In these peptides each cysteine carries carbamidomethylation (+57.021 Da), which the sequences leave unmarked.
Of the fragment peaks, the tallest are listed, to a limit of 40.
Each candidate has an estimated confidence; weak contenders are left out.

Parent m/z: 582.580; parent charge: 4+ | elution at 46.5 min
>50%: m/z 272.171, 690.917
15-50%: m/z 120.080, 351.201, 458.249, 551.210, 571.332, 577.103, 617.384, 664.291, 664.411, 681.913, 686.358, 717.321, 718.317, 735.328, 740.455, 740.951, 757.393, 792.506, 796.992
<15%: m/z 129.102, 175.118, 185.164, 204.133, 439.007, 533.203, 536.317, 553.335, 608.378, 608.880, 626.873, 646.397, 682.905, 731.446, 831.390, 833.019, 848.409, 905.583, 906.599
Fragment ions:
204.133	y2
351.201	y3
536.317	y5
664.411	y6
792.506	y7
905.583	y8
617.384	y12 2+
690.917	y13 2+
740.455	y14 2+
796.992	y15 2+
551.210	b5
664.291	b6
735.328	b7
848.409	b8
129.102	y1-H2O
608.378	y12-H2O 2+
681.913	y13-H2O 2+
731.446	y14-H2O 2+
533.203	b5-H2O
717.321	b7-H2O
831.390	b8-NH3
120.080	imm F
608.880	y12-H2O 2+ isotope
740.951	y14 2+ isotope
Ranked matches:
* M(+15.99)TSTNLALVFGSALLKKGKFGK | 0.99
Chemical formula: C106H179N27O29S; Share of listed intensity explained: 65%; Bonds covered: 12 of 21; Protein: Rho GTPase-activating protein 36 (ARHGAP36, Q6ZRI8); Position in protein: 374-395; Precursor neutral mass: 2326.291 Da

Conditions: The sample originates from Homo sapiens. enzyme=trypsin. Spectra were acquired by HCD fragmentation.